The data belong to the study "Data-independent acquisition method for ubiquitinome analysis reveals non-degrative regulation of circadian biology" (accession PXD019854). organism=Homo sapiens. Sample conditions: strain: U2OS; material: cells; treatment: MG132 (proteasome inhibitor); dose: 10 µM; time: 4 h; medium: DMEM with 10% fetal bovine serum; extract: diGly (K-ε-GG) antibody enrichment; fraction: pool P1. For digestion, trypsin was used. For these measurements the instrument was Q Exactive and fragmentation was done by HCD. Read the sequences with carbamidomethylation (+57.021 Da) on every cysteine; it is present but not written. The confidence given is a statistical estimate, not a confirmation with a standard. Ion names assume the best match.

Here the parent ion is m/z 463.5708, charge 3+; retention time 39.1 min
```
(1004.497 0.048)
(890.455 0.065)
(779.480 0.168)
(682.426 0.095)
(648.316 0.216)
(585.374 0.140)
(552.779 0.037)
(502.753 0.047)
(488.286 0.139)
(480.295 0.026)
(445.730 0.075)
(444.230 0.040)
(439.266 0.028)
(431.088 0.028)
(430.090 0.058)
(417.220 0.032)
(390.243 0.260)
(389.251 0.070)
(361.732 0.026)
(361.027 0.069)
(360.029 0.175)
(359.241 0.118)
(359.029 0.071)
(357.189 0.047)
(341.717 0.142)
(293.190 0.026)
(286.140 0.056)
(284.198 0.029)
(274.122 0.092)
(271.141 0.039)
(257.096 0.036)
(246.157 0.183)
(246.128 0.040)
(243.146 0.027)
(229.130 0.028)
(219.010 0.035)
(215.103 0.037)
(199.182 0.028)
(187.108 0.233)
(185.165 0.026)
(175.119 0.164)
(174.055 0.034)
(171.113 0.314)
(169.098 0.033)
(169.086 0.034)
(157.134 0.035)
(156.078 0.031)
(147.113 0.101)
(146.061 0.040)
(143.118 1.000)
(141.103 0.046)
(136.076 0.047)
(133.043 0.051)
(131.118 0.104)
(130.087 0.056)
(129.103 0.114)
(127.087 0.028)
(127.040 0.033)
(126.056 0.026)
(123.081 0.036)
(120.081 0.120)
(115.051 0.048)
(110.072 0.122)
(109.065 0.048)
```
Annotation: 133.043 immonium C(cam) | 143.118 a2 | 171.113 b2 | 175.119 y1 | 187.108 DV-28 internal | 215.103 DV internal | 229.130 y2-17 | 246.157 y2 | 286.140 b3 | 357.189 NK[+114.0429] internal | 359.241 y3 | 445.730 y6^2 | 488.286 y4 | 502.753 y7^2 | 648.316 y5 | 890.455 y6 | 1004.497 y7
First choice: GLDVNK[+114.0429]CEIAR
Certainty: 99%
Formula: C56H97N19O20S
Explained intensity: 49%
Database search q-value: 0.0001
Protein match: Coronin-1C (CORO1C, Q9ULV4)
Protein's organism: Homo sapiens
Neutral mass: 1387.691 Da
Order not fixed by the main ion series: G1-L2